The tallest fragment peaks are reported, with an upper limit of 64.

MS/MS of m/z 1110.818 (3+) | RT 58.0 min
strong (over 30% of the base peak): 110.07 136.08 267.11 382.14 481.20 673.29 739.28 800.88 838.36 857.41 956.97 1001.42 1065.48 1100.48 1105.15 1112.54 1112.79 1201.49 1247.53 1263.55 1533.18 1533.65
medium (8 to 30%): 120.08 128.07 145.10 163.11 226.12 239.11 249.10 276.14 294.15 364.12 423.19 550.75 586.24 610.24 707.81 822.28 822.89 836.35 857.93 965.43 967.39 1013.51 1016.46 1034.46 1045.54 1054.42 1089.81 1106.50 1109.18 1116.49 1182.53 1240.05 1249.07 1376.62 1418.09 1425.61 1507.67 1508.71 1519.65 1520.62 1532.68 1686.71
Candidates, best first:
#1 HEDVEEVYVYLMHNGNTVFSMYSYEM(+15.99)K, probability 99%
PTMs: oxidation on M26
Explained intensity: 66%
Bonds covered: 21 of 26
Source protein: Complement C1q tumor necrosis factor-related protein 3 (C1QTNF3, Q9BXJ4)
Residues: 172-198
Organism: Homo sapiens
Measured neutral mass: 3329.432 Da
Ions assigned:
m/z 110.07: immonium H
m/z 120.08: immonium F
m/z 136.08: immonium Y
m/z 239.11: a2
m/z 249.10: b2-H2O
m/z 267.11: b2
m/z 276.14: y2-H2O
m/z 294.15: y2
m/z 364.12: b3-H2O
m/z 382.14: b3
m/z 423.19: y3
m/z 481.20: b4
m/z 550.75: b9(2+)
m/z 586.24: y4
m/z 610.24: b5
m/z 673.29: y5
m/z 739.28: b6
m/z 836.35: y6
m/z 838.36: b7
m/z 965.43: b16(2+)
m/z 967.39: y7
m/z 1001.42: b8
m/z 1034.46: y17(2+)
m/z 1054.42: y8
m/z 1065.48: b18(2+)
m/z 1100.48: b9
m/z 1105.15: parent-NH3(3+)
m/z 1182.53: b20(2+)
m/z 1201.49: y9
m/z 1263.55: b10
m/z 1376.62: b11
m/z 1425.61: y23(2+)
m/z 1507.67: b12
m/z 1532.68: y25(2+)
m/z 1533.18: y25(2+)+i
m/z 1686.71: y14

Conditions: Organism(s): Homo sapiens. Digestion of the proteins employed trypsin. Fragmentation used: HCD.